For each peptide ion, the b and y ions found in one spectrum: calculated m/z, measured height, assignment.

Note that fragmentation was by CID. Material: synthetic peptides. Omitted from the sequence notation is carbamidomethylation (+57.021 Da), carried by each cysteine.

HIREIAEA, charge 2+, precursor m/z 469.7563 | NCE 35
425.233 : 100% b7²⁺; 360.711 : 24% b6²⁺; 688.362 : 17% y6;
720.415 : 13% b6; 649.378 : 8% b5; 801.446 : 8% y7;
251.150 : 7% b2; 325.193 : 5% b5²⁺; 849.458 : 3% b7;
219.098 : 2% y2; 268.651 : 2% b4²⁺; 536.294 : 2% b4;
290.135 : 1% y3

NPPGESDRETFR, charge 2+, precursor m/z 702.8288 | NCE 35
597.281 : 100% y10²⁺; 645.807 : 20% y11²⁺; 552.278 : 12% y4;
423.235 : 10% y3; 708.379 : 6% y5; 982.422 : 6% b9;
615.773 : 5% b11²⁺; 455.723 : 4% y7²⁺; 1096.502 : 4% y9;
1230.539 : 4% b11; 910.438 : 3% y7; 495.220 : 2% b5;
548.755 : 2% y9²⁺; 1193.555 : 2% y10; 322.187 : 1% y2;
697.279 : 1% b7; 1083.470 : 1% b10

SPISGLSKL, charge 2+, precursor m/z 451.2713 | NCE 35
604.366 : 100% y6; 517.334 : 50% y5; 407.755 : 47% y8²⁺;
385.208 : 46% b4; 717.451 : 36% y7; 770.441 : 35% b8;
442.230 : 30% b5; 298.176 : 23% b3; 359.229 : 18% y7²⁺;
642.346 : 16% b7; 185.092 : 15% b2; 555.314 : 15% b6;
347.229 : 14% y3; 260.197 : 7% y2; 460.313 : 6% y4;
132.102 : 4% y1; 814.503 : 1% y8

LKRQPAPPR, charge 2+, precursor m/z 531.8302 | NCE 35
694.436 : 100% b6; 665.373 : 74% y6; 398.287 : 62% b3;
369.224 : 56% y3; 537.314 : 56% y5; 411.241 : 40% y7²⁺;
396.248 : 29% b7²⁺; 175.119 : 26% y1; 888.541 : 26% b8;
272.172 : 25% y2; 475.288 : 25% y8²⁺; 791.489 : 21% b7;
444.774 : 20% b8²⁺; 526.346 : 16% b4; 242.186 : 9% b2;
347.722 : 9% b6²⁺; 440.262 : 9% y4; 821.474 : 7% y7;
269.161 : 4% y5²⁺; 333.190 : 3% y6²⁺; 623.399 : 3% b5;
312.203 : 2% b5²⁺

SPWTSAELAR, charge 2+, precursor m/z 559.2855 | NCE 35
515.769 : 100% y9²⁺; 646.352 : 87% y6; 747.400 : 78% y7;
467.243 : 52% y8²⁺; 933.479 : 38% y8; 371.171 : 27% b3;
472.219 : 25% b4; 488.283 : 23% y4; 359.240 : 20% y3;
246.156 : 9% y2; 175.119 : 8% y1; 185.092 : 6% b2;
630.288 : 6% b6; 759.331 : 6% b7; 943.452 : 6% b9;
872.415 : 4% b8; 374.203 : 2% y7²⁺

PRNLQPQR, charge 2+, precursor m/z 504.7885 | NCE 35
609.347 : 100% b5; 400.230 : 78% y3; 755.416 : 64% y6;
834.458 : 31% b7; 481.288 : 26% b4; 456.262 : 24% y7²⁺;
641.373 : 24% y5; 175.119 : 22% y1; 528.289 : 21% y4;
254.161 : 19% b2; 368.204 : 16% b3; 417.733 : 5% b7²⁺

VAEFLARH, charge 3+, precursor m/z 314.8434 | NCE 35
422.227 : 100% y7²⁺; 386.709 : 50% y6²⁺; 171.113 : 14% b2;
156.077 : 11% y1; 383.215 : 9% y3; 322.187 : 6% y5²⁺;
447.224 : 3% b4; 496.299 : 3% y4; 248.653 : 2% y4²⁺;
300.155 : 2% b3; 394.227 : 2% b7²⁺